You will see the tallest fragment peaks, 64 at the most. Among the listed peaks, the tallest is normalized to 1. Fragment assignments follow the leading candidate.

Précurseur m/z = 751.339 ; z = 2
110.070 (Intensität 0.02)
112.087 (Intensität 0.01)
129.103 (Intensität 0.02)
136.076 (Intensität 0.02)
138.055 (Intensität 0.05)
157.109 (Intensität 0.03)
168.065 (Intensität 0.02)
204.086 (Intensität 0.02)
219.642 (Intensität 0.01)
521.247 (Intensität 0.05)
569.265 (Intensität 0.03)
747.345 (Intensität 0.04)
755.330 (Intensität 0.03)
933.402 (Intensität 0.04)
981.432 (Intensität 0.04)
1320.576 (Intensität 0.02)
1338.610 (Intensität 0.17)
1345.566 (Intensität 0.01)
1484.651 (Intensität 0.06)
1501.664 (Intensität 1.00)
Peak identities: y5 (569.265), y7 (755.330), y9 (981.432), y12 (1345.566), b4 (521.247), b6 (747.345), b8 (933.402), b12 (1320.576), prec (1501.664), R-NH3 immonium (112.087), Y immonium (136.076)
Candidate sequences:
1) RSYNPEGESSGRY (strong, 90%)
Modifications: none
Cleavages seen: 5 of 12
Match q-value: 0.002
Organism: Homo sapiens
Observed mass: 1500.663 Da
Stretches of unproven order: S2-N4, P5-E6, G7-E8, S9-R12

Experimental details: Organism(s): Homo sapiens. Conditions of this sample: extract: MHC class I immunoprecipitated peptides. The peptides were measured without protease digestion. MS used: orbitrap.